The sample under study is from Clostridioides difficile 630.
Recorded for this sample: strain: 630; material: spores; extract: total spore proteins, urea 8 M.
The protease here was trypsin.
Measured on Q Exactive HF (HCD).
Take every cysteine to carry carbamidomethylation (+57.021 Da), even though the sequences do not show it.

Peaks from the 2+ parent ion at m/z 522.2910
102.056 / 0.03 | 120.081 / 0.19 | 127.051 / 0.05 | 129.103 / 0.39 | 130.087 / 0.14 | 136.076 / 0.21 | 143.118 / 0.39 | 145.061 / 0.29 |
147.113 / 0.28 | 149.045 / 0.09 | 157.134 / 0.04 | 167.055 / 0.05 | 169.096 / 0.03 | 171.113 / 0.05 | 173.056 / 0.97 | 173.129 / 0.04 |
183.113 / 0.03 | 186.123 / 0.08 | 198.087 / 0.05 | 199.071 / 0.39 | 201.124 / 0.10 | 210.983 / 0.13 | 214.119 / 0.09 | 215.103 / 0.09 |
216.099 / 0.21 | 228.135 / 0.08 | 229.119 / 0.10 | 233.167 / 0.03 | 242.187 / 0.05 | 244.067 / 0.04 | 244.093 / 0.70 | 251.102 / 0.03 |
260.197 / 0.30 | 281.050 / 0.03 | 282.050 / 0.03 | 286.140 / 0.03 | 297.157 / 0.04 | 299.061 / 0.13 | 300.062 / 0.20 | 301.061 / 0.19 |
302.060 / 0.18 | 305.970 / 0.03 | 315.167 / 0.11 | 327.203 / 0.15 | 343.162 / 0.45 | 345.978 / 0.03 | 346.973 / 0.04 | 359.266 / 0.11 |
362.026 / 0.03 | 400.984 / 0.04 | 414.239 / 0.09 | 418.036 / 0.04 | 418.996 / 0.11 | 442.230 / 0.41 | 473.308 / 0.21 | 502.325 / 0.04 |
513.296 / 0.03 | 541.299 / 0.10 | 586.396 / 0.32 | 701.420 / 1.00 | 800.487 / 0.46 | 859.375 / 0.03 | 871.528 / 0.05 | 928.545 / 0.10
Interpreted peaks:
701.420 y(6)
173.056 b(2)
244.093 b(3)
800.487 y(7)
343.162 b(4)
442.230 VDIN internal
129.103 y(1)-H2O
143.118 AV-CO internal
586.396 y(5)
260.197 y(2)
145.061 a(2)
147.113 y(1)
216.099 a(3)
473.308 y(4)
327.203 INV internal
130.087 y(1)-NH3
315.167 a(4)
359.266 y(3)
229.119 DI internal
201.124 DI-CO internal
928.545 y(9)
214.119 NV internal
215.103 VD internal
186.123 NV-CO internal
228.135 IN internal
871.528 y(8)
242.187 y(2)-H2O
171.113 AV internal
286.140 AVD internal
Proposed peptide: N(deam)GAVDINVLK
Match probability: 0.99
Modified residues: deamidation on N1 | Formula: C45H78N12O16 | Calculated monoisotopic mass: 1042.5659 Da | Mass error: +1.5 ppm | Bonds covered: 9 of 9 | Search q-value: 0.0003 | Species: Clostridioides difficile